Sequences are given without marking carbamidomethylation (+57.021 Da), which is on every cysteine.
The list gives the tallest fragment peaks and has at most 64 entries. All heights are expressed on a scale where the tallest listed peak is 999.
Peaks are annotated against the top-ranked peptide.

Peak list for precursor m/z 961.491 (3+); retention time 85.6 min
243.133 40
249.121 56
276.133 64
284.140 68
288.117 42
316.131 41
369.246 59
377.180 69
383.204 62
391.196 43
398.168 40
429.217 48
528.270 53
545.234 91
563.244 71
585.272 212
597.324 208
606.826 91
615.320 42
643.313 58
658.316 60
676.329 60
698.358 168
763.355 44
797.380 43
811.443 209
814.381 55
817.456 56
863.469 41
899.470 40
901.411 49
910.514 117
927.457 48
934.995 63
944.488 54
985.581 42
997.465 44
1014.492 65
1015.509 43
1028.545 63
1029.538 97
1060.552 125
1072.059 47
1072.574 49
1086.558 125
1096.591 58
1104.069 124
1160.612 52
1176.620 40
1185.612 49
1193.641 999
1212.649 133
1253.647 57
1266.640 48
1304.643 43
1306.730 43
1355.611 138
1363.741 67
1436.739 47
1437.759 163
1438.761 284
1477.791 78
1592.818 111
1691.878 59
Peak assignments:
391.20 y3
585.27 y5
698.36 y6
811.44 y7
910.51 y8
1096.59 y9
1193.64 y10
597.32 y10²⁺
1306.73 y11
1363.74 y12
1477.79 y13
1592.82 y14
1691.88 y15
1060.55 y19²⁺
1104.07 y20²⁺
1160.61 y21²⁺
1253.65 y23²⁺
276.13 b3
377.18 b4
563.24 b6
676.33 b7
763.36 b8
284.14 y5-H2O²⁺
1176.62 y10-NH3
545.23 b6-H2O
658.32 b7-H2O
1014.49 b11-CH4SO
243.13 internal-EI
249.12 internal-FT
288.12 internal-TGE
316.13 internal-PAM[Oxidation]
429.22 internal-PAM[Oxidation]L
643.31 internal-PAM[Oxidation]LVD
Potential peptides: {"GAFTGEISPAM[Oxidation]LVDNGIPWVIIGHSER": "near certain, 99%"}
Mods: oxidation on M11; Molecular formula: C129H200N34O39S; Matched intensity: 62%; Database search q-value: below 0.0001; From protein: Triosephosphate isomerase (100114064, A0A7M7IUE0); Residues: 71-97

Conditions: organism=Nasonia vitripennis. Peptides were produced with trypsin as the protease. Tandem mass spectra were obtained on Q Exactive HF.